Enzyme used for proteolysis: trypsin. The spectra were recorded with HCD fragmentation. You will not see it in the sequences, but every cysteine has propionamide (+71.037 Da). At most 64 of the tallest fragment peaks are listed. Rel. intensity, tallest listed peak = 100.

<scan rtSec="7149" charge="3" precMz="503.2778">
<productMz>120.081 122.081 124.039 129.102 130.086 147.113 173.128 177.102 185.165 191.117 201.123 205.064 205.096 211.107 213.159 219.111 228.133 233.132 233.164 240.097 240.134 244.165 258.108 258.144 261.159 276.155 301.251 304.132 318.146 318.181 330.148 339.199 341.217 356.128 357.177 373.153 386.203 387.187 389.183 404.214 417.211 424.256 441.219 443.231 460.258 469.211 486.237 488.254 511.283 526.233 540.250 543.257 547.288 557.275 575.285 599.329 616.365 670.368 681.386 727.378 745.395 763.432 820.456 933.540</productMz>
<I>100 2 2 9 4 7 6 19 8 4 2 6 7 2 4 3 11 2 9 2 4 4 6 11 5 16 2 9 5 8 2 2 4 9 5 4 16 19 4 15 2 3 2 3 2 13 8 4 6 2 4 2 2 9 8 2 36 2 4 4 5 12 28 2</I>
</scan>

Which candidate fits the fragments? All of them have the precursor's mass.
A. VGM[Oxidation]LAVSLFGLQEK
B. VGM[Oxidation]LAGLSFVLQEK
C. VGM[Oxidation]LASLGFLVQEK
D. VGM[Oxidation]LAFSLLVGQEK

C, VGM[Oxidation]LASLGFLVQEK.

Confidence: 99%
What each peak is: 147.113 y1 | 276.155 y2 | 404.214 y3 | 616.365 y5 | 763.432 y6 | 820.456 y7 | 933.540 y8 | 304.132 b3 | 417.211 b4 | 488.254 b5 | 575.285 b6 | 745.395 b8 | 130.086 y1-NH3 | 258.144 y2-H2O | 386.203 y3-H2O | 387.187 y3-NH3 | 240.134 b3-CH4SO | 424.256 b5-CH4SO | 511.283 b6-CH4SO | 557.275 b6-H2O | 727.378 b8-H2O | 129.102 a2 | 460.258 a5 | 547.288 a6 | 173.128 int. SL-CO | 177.102 int. GF-CO | 185.165 int. LV-CO | 201.123 int. SL | 205.064 int. GM[Oxidation] | 205.096 int. GF | 213.159 int. LV | 228.133 int. VQ | 233.164 int. FL-CO | 240.097 int. QE-H2O | 258.108 int. QE | 261.159 int. FL | 318.146 int. GM[Oxidation]L | 318.181 int. LGF | 341.217 int. LVQ | 357.177 int. VQE | 389.183 int. GM[Oxidation]LA | 120.081 imm F